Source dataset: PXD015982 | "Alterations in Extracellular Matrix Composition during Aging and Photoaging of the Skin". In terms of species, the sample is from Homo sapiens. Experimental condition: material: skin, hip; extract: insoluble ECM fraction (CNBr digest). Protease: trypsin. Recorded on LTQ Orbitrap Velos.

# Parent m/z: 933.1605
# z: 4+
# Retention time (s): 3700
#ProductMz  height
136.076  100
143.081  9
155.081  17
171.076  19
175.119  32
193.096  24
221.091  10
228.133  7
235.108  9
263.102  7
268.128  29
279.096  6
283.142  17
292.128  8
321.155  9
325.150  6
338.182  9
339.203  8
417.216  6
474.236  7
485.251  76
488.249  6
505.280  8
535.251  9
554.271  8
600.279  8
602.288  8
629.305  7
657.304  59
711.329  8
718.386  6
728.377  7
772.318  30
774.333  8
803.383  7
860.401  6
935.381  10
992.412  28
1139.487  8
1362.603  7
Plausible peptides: no peptide assigned
Neutral mass: 3728.613 Da